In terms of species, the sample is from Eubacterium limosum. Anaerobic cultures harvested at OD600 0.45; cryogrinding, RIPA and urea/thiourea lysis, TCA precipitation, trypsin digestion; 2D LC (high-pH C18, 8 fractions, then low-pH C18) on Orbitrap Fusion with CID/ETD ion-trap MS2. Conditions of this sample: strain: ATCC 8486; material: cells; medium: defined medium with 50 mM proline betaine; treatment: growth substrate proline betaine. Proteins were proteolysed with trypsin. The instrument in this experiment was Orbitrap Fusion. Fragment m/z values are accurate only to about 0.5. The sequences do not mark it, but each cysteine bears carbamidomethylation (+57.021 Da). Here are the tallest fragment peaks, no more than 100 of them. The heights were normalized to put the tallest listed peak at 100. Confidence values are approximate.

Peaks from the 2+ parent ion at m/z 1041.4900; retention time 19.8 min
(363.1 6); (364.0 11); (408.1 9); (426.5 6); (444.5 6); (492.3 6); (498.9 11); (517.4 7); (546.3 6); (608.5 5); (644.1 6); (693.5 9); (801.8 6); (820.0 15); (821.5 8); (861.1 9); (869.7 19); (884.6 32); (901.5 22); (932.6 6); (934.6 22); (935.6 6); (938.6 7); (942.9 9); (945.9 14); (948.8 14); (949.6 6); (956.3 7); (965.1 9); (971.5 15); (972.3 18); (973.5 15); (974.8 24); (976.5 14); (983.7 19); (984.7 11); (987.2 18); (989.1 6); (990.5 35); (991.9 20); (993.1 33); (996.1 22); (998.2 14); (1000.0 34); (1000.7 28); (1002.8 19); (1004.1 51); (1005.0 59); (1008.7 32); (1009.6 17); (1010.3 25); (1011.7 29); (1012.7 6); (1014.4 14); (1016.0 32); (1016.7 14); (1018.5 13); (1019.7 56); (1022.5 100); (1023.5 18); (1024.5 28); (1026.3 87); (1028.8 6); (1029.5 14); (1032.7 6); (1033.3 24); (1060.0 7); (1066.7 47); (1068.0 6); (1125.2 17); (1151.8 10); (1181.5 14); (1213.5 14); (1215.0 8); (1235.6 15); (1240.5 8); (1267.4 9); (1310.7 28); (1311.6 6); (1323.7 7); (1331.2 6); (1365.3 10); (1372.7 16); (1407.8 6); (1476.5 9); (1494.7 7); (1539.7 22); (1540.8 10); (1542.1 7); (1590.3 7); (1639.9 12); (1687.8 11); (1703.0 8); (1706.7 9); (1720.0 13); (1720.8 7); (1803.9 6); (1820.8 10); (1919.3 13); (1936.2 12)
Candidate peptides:
  NTVEVTKEDGSTETVETDK [very strong, 99%]
Modified residues: none
Elemental formula: C84H140N22O39
Theoretical neutral mass: 2080.9648 Da
Error: +0.3 ppm
Intensity explained: 17%
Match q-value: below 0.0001
Residues whose order the peaks leave open: N1-V3, T6-K7, G10-T12, E13-V15, D18-K19
Annotated peaks: 363.1 y3 | 444.5 b4 | 492.3 y4 | 820.0 y15^2+ | 821.5 y7 | 884.6 y16^2+ | 901.5 b8 | 1016.7 b9 | 1032.7 precursor-18^2+ | 1066.7 y10 | 1181.5 y11 | 1310.7 y12 | 1311.6 y12 13C | 1372.7 b13-18 | 1539.7 y14 | 1540.8 y14 13C | 1720.0 b16 | 1720.8 b16 13C | 1803.9 b17-17 | 1820.8 b17